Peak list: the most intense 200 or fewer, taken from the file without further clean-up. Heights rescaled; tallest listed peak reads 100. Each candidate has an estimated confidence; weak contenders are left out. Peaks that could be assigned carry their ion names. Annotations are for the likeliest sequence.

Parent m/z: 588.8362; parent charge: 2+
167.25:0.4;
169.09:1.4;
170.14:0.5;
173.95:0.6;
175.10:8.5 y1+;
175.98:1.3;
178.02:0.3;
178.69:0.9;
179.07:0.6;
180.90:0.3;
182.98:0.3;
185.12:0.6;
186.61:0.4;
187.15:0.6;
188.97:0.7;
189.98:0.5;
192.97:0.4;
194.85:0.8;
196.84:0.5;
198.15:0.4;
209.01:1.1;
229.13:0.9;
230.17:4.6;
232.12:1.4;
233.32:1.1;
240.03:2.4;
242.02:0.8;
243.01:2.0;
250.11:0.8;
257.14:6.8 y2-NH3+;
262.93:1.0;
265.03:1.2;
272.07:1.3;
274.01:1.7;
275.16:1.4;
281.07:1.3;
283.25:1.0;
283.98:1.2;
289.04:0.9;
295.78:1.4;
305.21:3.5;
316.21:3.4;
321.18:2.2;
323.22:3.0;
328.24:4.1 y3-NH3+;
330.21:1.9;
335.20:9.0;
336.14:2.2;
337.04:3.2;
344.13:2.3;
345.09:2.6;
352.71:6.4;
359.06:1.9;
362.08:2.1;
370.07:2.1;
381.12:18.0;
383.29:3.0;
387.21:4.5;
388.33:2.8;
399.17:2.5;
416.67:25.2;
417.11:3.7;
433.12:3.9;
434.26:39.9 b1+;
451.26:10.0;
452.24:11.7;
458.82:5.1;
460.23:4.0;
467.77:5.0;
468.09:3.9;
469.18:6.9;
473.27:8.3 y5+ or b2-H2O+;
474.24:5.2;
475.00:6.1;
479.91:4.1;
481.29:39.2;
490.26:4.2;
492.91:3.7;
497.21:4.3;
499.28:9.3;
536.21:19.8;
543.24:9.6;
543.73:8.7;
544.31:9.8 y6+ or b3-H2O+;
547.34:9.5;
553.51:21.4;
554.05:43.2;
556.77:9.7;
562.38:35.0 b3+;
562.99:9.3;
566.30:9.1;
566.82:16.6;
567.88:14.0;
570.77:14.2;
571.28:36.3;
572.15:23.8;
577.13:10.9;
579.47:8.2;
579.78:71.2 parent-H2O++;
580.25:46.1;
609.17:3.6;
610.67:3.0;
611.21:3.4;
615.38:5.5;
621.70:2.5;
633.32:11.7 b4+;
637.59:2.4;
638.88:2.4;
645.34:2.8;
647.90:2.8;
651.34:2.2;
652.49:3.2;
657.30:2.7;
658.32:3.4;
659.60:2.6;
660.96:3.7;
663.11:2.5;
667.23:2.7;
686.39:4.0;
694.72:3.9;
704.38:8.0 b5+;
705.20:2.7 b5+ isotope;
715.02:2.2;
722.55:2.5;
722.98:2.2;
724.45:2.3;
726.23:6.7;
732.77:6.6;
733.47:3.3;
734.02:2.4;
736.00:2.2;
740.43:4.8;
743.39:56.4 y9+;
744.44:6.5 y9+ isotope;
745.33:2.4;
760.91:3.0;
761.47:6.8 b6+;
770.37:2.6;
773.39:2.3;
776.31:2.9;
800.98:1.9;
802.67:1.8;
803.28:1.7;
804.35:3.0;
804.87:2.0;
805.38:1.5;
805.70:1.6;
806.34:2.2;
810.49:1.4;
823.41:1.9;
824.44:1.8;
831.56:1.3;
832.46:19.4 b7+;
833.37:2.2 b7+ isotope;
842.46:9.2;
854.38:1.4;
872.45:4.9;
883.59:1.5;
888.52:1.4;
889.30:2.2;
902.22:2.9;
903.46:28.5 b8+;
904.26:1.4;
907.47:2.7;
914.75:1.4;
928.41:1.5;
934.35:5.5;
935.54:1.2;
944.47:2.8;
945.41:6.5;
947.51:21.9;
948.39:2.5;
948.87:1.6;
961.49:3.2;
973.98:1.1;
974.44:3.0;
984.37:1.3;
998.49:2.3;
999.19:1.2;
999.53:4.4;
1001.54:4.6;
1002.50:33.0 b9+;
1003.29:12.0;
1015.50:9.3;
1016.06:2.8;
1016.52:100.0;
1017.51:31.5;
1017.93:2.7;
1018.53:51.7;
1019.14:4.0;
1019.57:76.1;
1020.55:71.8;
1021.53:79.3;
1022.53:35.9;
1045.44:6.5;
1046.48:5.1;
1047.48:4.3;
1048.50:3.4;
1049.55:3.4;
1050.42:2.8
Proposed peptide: [TMTpro]-EGAAAGAAVR
Match probability: 0.99
Molecular formula: C43[13C]7H86N14[15N]2O16
Calculated monoisotopic mass: 1175.6583 Da
Precursor mass error: -0.4 ppm
Share of listed intensity explained: 22%
Bonds covered: 8 of 9
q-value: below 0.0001
Protein match: Sarcosine oxidase alpha subunit (KY5_7305, A0A291QLI4)
Species: Streptomyces formicae
Neutral mass: 1175.658 Da

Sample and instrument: The sample was sourced from Streptomyces formicae. Sample conditions: material: whole-cell biomass; medium: SFM agar; time: 5 days growth. Digestion of the proteins employed trypsin. Instrument and fragmentation method: Orbitrap Eclipse, CID. MS2 resolution: low (0.5 m/z tolerance).